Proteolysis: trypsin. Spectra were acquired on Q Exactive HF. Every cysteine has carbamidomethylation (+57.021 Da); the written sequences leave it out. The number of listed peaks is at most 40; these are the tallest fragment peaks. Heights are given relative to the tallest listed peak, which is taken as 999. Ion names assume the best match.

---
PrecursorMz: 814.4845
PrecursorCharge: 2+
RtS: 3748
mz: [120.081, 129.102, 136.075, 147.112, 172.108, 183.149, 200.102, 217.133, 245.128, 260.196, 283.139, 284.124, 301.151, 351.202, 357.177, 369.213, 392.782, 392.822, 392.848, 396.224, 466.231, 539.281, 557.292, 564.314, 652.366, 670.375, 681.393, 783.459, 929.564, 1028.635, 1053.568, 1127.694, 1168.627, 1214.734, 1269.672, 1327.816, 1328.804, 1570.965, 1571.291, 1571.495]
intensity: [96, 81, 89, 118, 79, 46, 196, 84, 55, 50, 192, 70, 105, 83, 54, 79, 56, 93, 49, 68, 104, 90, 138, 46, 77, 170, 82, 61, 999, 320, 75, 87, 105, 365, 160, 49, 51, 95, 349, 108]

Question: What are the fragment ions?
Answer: {"y1 +K": 147.112, "y2 +I": 260.196, "y9": 929.564, "y10 +V": 1028.635, "y11 +V": 1127.694, "y12 +S": 1214.734, "y13 +I": 1327.816, "b2 +QA": 200.102, "b3 +T": 301.151, "y1-H2O": 129.102, "b3-H2O": 283.139, "b3-NH3": 284.124, "b4-H2O": 396.224, "b7-H2O": 681.393, "a2": 172.108, "internal-PTAS": 357.177, "internal-VPTA": 369.213, "internal-PTASSL": 557.292}

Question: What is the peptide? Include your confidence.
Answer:
1) QATISVVPTASSLIIK	99%